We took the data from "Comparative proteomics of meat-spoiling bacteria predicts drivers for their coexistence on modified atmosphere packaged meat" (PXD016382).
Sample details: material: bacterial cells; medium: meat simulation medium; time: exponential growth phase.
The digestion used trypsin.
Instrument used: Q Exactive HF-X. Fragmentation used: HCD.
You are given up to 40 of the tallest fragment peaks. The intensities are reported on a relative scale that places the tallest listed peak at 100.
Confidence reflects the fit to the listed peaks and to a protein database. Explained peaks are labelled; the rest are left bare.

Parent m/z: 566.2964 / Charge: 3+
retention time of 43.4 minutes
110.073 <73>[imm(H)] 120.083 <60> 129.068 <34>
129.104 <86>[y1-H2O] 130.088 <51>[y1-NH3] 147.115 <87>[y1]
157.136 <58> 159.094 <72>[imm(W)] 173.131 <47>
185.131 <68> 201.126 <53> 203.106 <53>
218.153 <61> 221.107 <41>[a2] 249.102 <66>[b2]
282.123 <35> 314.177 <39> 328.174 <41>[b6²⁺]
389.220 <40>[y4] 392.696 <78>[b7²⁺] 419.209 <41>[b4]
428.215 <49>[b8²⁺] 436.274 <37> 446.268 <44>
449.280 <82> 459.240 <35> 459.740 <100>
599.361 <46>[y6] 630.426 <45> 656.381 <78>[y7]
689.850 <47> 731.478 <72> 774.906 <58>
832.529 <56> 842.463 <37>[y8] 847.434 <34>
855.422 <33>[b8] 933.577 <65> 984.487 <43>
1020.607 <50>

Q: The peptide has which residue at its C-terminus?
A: K (lysine).

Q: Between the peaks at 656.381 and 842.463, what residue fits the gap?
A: The match is tryptophan (W): gap 186.082, residue mass 186.079.

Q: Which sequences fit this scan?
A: (-17.03)-QHGIVHEAWGPLGQGK (99%)

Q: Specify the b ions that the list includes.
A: b2, b4, b6, b7 and b8.

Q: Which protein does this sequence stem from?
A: Aldo/keto reductase (CKN69_08495, A0A7Z8CY08, Carnobacterium divergens), residues 180 to 195.